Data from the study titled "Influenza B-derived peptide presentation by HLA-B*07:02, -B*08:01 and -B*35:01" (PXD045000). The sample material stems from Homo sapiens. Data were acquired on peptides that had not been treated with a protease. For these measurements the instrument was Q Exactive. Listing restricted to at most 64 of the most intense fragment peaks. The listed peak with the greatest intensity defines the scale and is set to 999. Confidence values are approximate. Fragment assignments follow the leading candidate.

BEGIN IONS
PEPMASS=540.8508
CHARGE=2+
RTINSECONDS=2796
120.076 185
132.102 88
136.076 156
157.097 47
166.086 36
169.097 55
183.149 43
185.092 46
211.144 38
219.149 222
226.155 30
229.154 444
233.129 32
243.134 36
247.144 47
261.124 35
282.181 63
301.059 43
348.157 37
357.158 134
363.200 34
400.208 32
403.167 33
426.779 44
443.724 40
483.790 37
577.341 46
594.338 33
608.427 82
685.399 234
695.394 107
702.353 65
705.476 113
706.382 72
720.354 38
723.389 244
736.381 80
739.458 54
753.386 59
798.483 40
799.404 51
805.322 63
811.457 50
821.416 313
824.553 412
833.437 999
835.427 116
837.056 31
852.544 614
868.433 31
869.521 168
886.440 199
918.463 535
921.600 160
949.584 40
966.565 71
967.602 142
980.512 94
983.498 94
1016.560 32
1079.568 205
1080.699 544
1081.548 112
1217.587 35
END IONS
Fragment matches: 132.102 [y1], 229.154 [y2], 967.602 [y8], 211.144 [b2], 608.427 [b5], 705.476 [b6], 852.544 [b7], 426.779 [b7 2+], 183.149 [a2], 824.553 [a7]
Suggested sequence: IPRKLPFPL
Match probability: 0.99
Theoretical neutral mass: 1079.6855 Da; Precursor error: +1.4 ppm; Matched intensity: 24%; Backbone bonds with an ion: 6 of 8; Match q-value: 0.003; Residues the ladder does not order: R3-L5